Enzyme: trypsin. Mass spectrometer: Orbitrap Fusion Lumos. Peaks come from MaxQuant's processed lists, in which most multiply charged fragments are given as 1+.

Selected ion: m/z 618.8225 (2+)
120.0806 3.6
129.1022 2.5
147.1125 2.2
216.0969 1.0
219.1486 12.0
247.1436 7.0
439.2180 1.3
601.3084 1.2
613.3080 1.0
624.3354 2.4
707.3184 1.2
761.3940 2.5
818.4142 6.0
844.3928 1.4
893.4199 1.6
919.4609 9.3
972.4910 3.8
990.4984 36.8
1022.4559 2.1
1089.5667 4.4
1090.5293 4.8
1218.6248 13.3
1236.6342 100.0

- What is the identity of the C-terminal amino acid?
  The residue is lysine (K).

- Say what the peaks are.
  {"1236.6342": "parent", "990.4984": "y9", "219.1486": "a2", "919.4609": "y8", "247.1436": "b2", "818.4142": "y7", "1090.5293": "b10", "1089.5667": "y10", "972.4910": "y9-H2O", "120.0806": "imm F", "761.3940": "y6", "129.1022": "y1-H2O", "624.3354": "y5", "147.1125": "y1", "439.2180": "y3", "613.3080": "b6"}

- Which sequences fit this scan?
  - FVATGHGKYEK: 99%